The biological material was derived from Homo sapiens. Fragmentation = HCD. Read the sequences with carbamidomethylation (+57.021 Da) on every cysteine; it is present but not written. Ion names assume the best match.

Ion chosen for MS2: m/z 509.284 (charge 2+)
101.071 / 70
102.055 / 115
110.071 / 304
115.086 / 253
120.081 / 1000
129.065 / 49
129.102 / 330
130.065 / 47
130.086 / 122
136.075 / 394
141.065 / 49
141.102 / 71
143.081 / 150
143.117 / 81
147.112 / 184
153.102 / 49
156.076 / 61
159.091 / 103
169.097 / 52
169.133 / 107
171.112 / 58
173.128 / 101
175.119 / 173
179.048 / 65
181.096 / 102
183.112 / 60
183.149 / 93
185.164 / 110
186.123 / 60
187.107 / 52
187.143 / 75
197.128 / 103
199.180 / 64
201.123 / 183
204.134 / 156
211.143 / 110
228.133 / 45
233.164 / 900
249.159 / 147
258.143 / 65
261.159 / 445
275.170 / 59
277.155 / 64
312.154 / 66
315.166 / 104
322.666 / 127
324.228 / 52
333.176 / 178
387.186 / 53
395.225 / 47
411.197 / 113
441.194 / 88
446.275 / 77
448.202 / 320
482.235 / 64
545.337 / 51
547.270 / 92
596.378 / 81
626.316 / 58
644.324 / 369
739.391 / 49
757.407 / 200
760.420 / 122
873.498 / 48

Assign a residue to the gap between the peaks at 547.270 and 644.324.
Measured gap 97.054 versus residue mass 97.053: a match to proline (P).

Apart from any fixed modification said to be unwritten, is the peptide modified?
Yes - deamidation on N6.

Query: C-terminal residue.
The residue is lysine (K).

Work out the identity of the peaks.
102.055 -> immonium E, 120.081 -> immonium F, 129.102 -> y1-H2O, 130.086 -> y1-NH3, 147.112 -> y1, 169.133 -> int. PV-CO, 183.149 -> int. LP-CO, 186.123 -> y2-H2O, 187.107 -> y2-NH3, 197.128 -> int. PV, 204.134 -> y2, 211.143 -> int. LP, 233.164 -> a2, 261.159 -> b2, 312.154 -> int. PVN[Deamidated], 315.166 -> y3-H2O, 322.666 -> y6(2+), 324.228 -> int. ILP, 333.176 -> y3, 441.194 -> int. PVN[Deamidated]E, 448.202 -> y4, 547.270 -> y5, 626.316 -> y6-H2O, 644.324 -> y6, 739.391 -> y7-H2O, 757.407 -> y7

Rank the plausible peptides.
{"FILPVN[Deamidated]EGK": "99%"}

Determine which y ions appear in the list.
y1, y2, y3, y4, y5, y6 and y7.

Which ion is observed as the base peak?
m/z: 120.081 | Ion: immonium F | Description: the immonium ion of phenylalanine

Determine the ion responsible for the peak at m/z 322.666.
Ion y6(2+) is the peak at m/z 322.666: the last 6 residues (PVNEGK), charge 2+.